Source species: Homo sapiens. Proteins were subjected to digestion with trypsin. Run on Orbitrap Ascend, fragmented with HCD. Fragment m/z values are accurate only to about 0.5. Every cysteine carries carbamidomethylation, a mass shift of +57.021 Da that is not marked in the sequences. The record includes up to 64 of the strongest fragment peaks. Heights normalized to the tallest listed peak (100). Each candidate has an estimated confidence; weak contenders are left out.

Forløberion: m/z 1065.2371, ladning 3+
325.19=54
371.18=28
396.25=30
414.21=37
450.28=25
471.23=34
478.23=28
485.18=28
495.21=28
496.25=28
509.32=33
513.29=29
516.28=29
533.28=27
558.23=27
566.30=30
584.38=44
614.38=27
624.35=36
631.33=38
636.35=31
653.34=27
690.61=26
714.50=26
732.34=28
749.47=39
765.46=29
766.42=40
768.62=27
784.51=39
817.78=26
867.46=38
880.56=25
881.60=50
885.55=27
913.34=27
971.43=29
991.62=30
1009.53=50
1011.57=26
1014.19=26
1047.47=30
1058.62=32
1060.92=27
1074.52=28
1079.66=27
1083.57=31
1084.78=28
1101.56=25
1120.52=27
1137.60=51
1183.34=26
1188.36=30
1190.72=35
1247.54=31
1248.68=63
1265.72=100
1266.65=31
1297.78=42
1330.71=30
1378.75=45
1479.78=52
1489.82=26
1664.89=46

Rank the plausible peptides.
LTAQVASLTSELTTLNATIQQQDQELAGLK[Label:13C(6)15N(2)]
ID confidence: 0.99
Also possible: none close

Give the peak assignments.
{"325.19": "y3", "396.25": "y4", "414.21": "b4", "495.21": "b5-18", "496.25": "b5-17", "509.32": "y5", "513.29": "b5", "566.30": "b6-18", "584.38": "b6", "653.34": "b7-18", "749.47": "y7-17", "765.46": "b15(2+)", "766.42": "y7", "784.51": "b8", "867.46": "b9-18", "880.56": "y16-18(2+)", "881.60": "y8", "885.55": "b9", "1009.53": "y9", "1047.47": "y19(2+)", "1083.57": "b11-18", "1101.56": "b11", "1120.52": "y10-17", "1137.60": "y10", "1248.68": "y11-17", "1265.72": "y11", "1266.65": "y11 13C", "1378.75": "y12", "1479.78": "y13", "1664.89": "y15"}

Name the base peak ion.
m/z 1265.72: y11, the last 11 residues (QQQDQELAGLK), charge 1+.

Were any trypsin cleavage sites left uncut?
No.

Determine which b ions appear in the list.
b4, b5, b6, b8, b9, b11 and b15.